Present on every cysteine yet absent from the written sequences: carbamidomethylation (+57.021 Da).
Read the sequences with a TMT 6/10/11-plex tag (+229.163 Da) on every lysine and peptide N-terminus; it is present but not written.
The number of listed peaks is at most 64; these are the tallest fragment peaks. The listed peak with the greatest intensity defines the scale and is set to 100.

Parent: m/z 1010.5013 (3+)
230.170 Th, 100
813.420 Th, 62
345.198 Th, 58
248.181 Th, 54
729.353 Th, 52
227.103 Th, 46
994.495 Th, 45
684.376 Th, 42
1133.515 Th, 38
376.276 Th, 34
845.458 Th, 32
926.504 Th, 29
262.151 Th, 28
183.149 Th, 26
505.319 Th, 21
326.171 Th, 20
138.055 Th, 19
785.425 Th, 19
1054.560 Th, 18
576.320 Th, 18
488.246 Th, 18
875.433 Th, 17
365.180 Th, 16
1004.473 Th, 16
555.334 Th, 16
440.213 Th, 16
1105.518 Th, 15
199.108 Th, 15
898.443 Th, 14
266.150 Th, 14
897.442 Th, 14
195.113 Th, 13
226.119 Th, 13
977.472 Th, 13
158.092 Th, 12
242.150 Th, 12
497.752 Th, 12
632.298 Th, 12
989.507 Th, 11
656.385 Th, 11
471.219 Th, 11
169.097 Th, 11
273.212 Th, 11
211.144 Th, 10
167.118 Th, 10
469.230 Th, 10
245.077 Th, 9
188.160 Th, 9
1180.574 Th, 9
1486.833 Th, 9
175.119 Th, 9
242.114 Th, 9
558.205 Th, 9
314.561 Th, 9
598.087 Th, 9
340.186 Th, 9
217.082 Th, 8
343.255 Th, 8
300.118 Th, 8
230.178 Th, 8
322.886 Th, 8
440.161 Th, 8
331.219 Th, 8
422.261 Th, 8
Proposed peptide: DPLEEIQPLNDLDEGQPPAPGSPESR
Assignment confidence: 0.99
Modified residues: only the fixed ones
Calculated mass: 3028.4828 Da
Error: -0.3 ppm
Matched intensity: 55%
Bonds covered: 13 of 25
Protein: non-specific serine/threonine protein kinase (Mast3, A0A8I6A5R8)
Residues: 358-383
Observed mass: 3028.482 Da
Labelled peaks:
y1 +R 175.119
y2 +S 262.151
y4 +PE 488.246
y6 +GS 632.298
y7 +P 729.353
y7(2+) 365.180
y9 +PA 897.442
y10 +P 994.495
y10(2+) 497.752
b1 +D 345.198
b3 +PL 555.334
b4 +E 684.376
b5 +E 813.420
b6 +I 926.504
b7 +Q 1054.560
y1-NH3 158.092
y4-NH3 471.219
y10-NH3 977.472
y11-NH3 1105.518
a4 656.385
a5 785.425
int APG 226.119
int PGS 242.114
int PPA 266.150
int PLE 340.186
int PLND 440.213
int PLEE 469.230
whole tag 230.170
y9 isotope 898.443

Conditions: The sample was taken from Rattus norvegicus. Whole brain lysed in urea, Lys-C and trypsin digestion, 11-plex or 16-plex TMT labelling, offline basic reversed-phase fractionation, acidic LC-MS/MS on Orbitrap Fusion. Sample details: material: whole brain. Digestion of the proteins employed trypsin. Recorded with HCD fragmentation (instrument: Orbitrap Fusion).